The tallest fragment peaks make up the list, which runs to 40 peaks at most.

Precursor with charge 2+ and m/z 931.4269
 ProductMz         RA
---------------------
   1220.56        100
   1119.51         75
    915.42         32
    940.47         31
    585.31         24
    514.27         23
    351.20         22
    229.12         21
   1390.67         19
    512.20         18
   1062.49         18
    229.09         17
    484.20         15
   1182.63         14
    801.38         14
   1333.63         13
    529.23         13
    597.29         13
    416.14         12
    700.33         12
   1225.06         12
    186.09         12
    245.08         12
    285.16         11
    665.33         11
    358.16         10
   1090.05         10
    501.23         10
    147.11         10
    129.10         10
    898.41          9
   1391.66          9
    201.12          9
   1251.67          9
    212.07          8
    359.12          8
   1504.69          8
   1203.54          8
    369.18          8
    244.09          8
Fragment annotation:
129.10  y1-H2O
147.11  y1
201.12  a2
229.12  b2
244.09  internal EN
245.08  internal DE
285.16  internal NGL
351.20  y3
358.16  b3
359.12  internal DEN
416.14  internal DENG
501.23  a5
512.20  b5-NH3
514.27  y4
529.23  b5
585.31  y5
700.33  y6
801.38  y7
915.42  y8
1062.49  y9
1119.51  y10
1220.56  y11
1333.63  y12
1390.67  y13
Best candidate: IDENGLTGFNTDAYGFK, probability 90%
Modifications: none
Molecular formula: C83H120N20O29
Error: -7.4 ppm
Stretches of unproven order: I1-D2, G15-F16

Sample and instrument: Sample source (organism): Maribacter sp. MAR_2009_72. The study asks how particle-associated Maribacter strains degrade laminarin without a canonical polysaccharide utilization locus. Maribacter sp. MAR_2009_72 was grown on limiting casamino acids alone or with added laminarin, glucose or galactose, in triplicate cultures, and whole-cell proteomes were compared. Digestion: trypsin. Instrument: Q Exactive HF, HCD.